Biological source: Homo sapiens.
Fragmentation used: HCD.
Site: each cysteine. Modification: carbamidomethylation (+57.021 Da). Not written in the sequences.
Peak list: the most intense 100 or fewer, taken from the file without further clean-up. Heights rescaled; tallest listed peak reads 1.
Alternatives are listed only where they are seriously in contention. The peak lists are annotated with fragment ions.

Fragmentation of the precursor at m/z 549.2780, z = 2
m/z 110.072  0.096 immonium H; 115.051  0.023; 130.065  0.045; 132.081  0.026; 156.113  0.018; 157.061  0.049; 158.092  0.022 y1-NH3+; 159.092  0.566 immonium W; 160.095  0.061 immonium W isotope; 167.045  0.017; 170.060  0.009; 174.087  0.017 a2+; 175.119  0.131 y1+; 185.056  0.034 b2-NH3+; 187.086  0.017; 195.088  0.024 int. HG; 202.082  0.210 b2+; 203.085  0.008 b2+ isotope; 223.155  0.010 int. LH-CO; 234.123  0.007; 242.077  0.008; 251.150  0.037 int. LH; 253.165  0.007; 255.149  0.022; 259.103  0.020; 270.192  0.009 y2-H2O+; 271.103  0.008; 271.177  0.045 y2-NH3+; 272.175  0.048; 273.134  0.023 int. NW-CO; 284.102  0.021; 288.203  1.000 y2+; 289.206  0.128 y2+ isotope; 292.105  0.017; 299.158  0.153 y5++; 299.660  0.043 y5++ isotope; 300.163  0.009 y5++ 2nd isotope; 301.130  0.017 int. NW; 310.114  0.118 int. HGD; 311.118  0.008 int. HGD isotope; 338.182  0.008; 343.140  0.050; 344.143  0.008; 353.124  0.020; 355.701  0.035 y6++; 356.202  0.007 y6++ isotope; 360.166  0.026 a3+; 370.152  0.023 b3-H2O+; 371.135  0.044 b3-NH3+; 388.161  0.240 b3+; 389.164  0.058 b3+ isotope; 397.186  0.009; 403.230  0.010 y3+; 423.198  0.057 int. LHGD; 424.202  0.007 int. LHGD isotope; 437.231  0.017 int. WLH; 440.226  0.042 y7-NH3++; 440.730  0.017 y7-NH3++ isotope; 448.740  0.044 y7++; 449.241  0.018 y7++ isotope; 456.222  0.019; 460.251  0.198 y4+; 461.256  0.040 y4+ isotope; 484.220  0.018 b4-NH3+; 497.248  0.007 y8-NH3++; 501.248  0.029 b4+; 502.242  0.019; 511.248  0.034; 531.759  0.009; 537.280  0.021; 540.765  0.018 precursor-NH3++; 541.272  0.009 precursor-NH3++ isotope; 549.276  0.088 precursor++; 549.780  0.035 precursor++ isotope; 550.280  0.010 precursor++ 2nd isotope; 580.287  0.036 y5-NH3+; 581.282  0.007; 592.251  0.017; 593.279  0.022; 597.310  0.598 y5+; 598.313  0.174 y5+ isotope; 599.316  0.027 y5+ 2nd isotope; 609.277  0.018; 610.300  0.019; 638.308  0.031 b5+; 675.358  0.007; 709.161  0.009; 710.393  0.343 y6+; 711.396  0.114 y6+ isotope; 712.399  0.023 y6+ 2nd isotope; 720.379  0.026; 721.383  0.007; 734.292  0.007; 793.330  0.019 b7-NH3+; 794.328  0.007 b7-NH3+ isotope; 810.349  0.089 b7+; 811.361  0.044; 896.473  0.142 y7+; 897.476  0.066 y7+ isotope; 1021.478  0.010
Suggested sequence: SNWLHGDLR
Reliability: very strong, 99%
Lower-ranked matches: none
Mods: none; Chemical formula: C48H72N16O14; Error: +0.1 ppm; Intensity explained: 88%; Cleavages seen: 7 of 8; Protein: Methanethiol oxidase (SELENBP1, Q13228); Precursor neutral mass: 1096.541 Da; Order not fixed by the main ion series: S1-N2